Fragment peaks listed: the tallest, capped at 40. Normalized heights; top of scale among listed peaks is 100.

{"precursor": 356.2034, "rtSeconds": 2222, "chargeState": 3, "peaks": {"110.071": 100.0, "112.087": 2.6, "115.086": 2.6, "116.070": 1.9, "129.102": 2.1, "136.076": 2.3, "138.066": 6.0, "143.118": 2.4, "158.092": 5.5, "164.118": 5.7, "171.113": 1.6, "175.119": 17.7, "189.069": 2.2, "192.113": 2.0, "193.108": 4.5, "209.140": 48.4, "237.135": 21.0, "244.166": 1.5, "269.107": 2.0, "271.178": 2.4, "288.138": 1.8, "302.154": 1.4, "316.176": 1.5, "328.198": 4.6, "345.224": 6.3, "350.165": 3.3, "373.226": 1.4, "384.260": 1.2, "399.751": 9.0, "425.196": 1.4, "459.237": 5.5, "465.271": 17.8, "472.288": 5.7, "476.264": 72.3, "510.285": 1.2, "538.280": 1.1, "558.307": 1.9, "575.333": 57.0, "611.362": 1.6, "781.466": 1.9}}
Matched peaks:
* 110.071 = H immonium
* 112.087 = R-NH3 immonium
* 158.092 = y1-NH3
* 175.119 = y1
* 269.107 = b2
* 302.154 = internal MGI
* 399.751 = y7²⁺
* 465.271 = y8²⁺
* 472.288 = y4
* 611.362 = y5-NH3
* 781.466 = y7-NH3
Possible sequences:
* HMGIRPTVR [99%]
Chemical formula: C45H79N17O11S; Monoisotopic mass: 1065.5866 Da; Error: +1.7 ppm; Matched intensity: 38%; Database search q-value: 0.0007; Precursor neutral mass: 1065.588 Da

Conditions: The digest was prepared with trypsin. MS2 spectra: HCD, acquired on Orbitrap Exploris 480.